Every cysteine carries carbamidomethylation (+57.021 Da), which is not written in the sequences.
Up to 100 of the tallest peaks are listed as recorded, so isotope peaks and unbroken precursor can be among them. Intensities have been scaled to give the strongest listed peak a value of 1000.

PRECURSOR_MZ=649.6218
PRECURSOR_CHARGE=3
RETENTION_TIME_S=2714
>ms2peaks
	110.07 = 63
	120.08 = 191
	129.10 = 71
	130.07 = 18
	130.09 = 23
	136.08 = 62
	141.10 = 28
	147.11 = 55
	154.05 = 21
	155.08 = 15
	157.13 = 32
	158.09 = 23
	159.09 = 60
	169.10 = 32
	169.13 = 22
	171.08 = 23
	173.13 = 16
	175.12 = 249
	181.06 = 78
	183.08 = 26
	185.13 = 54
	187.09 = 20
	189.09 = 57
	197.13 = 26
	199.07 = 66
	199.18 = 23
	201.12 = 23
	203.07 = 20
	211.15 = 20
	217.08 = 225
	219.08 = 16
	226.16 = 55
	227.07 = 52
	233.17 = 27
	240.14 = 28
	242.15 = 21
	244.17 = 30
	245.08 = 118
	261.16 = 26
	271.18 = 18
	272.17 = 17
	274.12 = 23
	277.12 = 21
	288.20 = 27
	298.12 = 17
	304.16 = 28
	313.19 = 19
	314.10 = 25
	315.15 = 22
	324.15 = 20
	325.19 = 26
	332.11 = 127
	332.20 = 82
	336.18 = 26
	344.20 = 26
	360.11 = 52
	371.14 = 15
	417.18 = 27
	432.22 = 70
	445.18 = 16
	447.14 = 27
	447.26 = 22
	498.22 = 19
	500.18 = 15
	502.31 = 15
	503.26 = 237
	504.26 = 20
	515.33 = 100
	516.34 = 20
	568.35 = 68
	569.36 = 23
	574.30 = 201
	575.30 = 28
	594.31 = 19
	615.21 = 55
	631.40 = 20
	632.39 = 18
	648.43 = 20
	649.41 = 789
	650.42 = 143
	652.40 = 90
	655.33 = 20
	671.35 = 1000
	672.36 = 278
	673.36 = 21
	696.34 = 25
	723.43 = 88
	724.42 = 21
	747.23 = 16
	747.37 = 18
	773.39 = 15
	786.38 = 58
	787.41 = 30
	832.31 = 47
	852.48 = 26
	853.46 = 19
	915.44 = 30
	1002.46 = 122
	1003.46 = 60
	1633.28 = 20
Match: DEDSWQALSEDPAAQER (confidence 99%)
Modified residues: none
Monoisotopic mass: 1945.8290 Da
Mass error: +7.5 ppm
Labelled peaks:
  671.35 y6
  672.36 y6 M+1
  175.12 y1
  503.26 y4
  217.08 a2
  574.30 y5
  332.11 a3
  1002.46 y9
  245.08 b2
  432.22 y3
  159.09 immonium W
  1003.46 y9 M+1
  786.38 y7
  615.21 b5-H2O
  185.13 internal AL
  360.11 b3
  227.07 b2-H2O
  832.31 b7
  169.10 internal PA
  157.13 internal AL-CO
  141.10 internal PA-CO
  304.16 y2
  575.30 y5 M+1
  240.14 internal PAA
  447.14 b4
  336.18 y6 2+
  201.12 internal LS
  274.12 internal SW
  158.09 y1-NH3
  315.15 internal WQ
  673.36 y6 M+2
  504.26 y4 M+1
  203.07 internal DS
  313.19 internal QAL
  173.13 internal LS-CO

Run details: Species of origin: Homo sapiens. Peptides were fragmented with HCD.